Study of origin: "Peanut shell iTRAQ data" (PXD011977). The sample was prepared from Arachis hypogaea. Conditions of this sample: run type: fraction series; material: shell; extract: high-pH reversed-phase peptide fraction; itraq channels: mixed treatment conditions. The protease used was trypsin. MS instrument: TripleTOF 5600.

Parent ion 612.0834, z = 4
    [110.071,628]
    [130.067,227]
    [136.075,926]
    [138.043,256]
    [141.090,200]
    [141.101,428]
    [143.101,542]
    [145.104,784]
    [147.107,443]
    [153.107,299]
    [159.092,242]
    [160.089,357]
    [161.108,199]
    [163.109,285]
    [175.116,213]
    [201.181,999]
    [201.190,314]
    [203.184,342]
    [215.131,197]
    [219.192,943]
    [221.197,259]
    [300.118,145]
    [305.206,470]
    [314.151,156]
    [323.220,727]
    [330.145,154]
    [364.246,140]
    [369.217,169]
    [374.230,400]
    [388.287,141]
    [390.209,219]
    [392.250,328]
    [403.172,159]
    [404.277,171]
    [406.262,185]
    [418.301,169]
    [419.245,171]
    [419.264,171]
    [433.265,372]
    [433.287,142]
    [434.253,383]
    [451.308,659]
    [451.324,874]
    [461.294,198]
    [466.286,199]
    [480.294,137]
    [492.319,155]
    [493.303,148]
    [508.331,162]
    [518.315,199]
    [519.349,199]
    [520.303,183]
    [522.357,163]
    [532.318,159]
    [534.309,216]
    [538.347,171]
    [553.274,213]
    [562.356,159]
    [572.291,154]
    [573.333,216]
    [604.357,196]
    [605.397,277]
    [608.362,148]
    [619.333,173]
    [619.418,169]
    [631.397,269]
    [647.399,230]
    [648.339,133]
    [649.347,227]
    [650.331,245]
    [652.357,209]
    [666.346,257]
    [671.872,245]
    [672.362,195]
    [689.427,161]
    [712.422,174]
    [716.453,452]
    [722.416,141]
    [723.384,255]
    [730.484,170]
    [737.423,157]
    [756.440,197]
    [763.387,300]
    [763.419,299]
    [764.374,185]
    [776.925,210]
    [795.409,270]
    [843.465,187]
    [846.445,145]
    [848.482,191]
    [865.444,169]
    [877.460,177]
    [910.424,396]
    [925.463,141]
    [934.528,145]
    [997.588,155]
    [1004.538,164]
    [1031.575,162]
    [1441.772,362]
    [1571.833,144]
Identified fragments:
Imm-Y: 136.075
y1+: 175.116
y3+: 390.209
b1+: 433.265
b2+: 520.303
y4+: 553.274
y5-H2O+: 648.339
b3+: 649.347
y5+: 666.346
y8++: 671.872
b4+: 763.387
y10-NH3++: 776.925
y6+: 795.409
y7+: 910.424
b6+: 1004.538
y9+: 1441.772
Hits:
* (itraq8)-QSENLQVK(itraq8)DELYSQR (very high)
Modifications: an iTRAQ 8-plex tag on the N-terminus and an iTRAQ 8-plex tag on K8; Molecular formula: C91[13C]14H173N29[15N]2O35